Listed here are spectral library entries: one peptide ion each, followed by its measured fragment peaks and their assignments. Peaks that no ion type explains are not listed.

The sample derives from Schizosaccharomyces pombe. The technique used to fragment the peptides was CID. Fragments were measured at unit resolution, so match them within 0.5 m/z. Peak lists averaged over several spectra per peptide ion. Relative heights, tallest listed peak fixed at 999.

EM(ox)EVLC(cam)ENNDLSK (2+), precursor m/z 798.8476
979.40	999 y8+
1092.40	800 y9+
487.10	434 b4-H2O+
690.40	252 y6+
388.10	203 b3-H2O+
819.40	174 y7+
600.10	171 b5-H2O+
1093.40	135 y9+ iso1
980.40	126 y8+ iso1
1075.40	94 y9-NH3+
259.10	82 b2-H2O+
576.40	80 y5+
490.30	69 y8++
618.20	65 b5+
760.30	59 b6-H2O+
462.00	53 y4+
1074.40	52 y9-H2O+
1320.50	52 y11+
347.20	48 y3+
601.20	44 b5-H2O+ iso1
234.10	42 y2+
1346.40	41 b11-NH3+
488.10	37 b4-H2O+ iso1
Posterior probability: 0.99

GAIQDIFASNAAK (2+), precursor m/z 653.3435
708.40	999 y7+
598.30	496 b6+
561.30	468 y6+
490.30	431 y5+
936.50	412 y9+
821.50	270 y8+
589.30	264 y11++
816.40	252 b8+
403.30	246 y4+
903.40	235 b9+
745.40	211 b7+
1064.50	198 y10+
1159.50	184 b12+
709.40	170 y7+ iso1
532.90	154 y10++
524.00	127 y10-H2O++
580.40	124 b6-H2O+ or y11-H2O++
937.50	107 y9+ iso1
485.20	104 b5+
1088.50	101 b11+
727.40	89 b7-H2O+
599.20	88 b6+ iso1
1142.60	75 b12-NH3+
746.50	72 b7+ iso1
242.20	70 b3+
822.50	69 y8+ iso1
468.30	68 b5-NH3+
562.30	68 y6+ iso1
Posterior probability: 0.99

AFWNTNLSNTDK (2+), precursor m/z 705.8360
588.00	999 y10-H2O++
596.80	716 y10++
564.20	629 y5+
1006.50	414 y9+
892.30	320 y8+
791.40	312 y7+
677.30	294 y6+
830.30	246 b7-NH3+
1192.50	196 y10+
847.30	190 b7+
477.30	179 y4+
670.20	171 y11++
988.40	127 y9-H2O+
620.10	122 b5+
829.50	88 b7-H2O+
1175.60	86 y10-NH3+
917.40	82 b8-NH3+
363.20	80 y3+
565.30	79 y5+ iso1
519.20	79 b4+
661.50	75 y11-H2O++
906.50	72 a8+
405.30	60 b3+
1149.40	55 b10+
848.40	54 b7+ iso1
Posterior probability: 0.99

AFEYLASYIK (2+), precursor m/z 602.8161
510.20	999 y4+
581.60	986 y5+
593.60	898 precursor-H2O++
986.50	712 y8+
695.40	637 b6+
857.40	636 y7+
1058.30	614 b9+
423.30	518 y3+
694.30	499 y6+
624.10	310 b5+
858.50	302 y7+ iso1
782.20	258 b7+
945.40	249 b8+
219.10	241 b2+
764.40	175 b7-H2O+
987.60	172 y8+ iso1
667.30	148 a6+
Posterior probability: 0.99